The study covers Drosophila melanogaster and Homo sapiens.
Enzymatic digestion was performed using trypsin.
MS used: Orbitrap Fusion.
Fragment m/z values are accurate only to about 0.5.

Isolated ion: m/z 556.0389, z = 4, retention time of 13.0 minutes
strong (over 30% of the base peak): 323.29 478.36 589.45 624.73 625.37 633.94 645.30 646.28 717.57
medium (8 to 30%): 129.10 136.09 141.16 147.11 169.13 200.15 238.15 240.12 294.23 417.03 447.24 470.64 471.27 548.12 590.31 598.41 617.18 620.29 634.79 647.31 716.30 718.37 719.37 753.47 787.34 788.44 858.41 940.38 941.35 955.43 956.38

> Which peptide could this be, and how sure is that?
HRPPEPPEPASAPAAAPTTQAK
Posterior probability: 0.99

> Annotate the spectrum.
  129.10 y1-H2O
  147.11 y1
  200.15 y2-H2O
  294.23 b2
  323.29 y6 2+
  447.24 y4
  470.64 b8 2+
  478.36 y10 2+
  548.12 y5 or y12-H2O 2+
  589.45 b11-H2O 2+
  598.41 b11 2+
  617.18 b5
  624.73 b12-H2O 2+
  633.94 b12 2+
  645.30 y6
  646.28 y6 isotope
  716.30 y7
  717.57 b14 2+
  753.47 b15 2+
  787.34 y8
  858.41 y9
  940.38 b8
  955.43 y10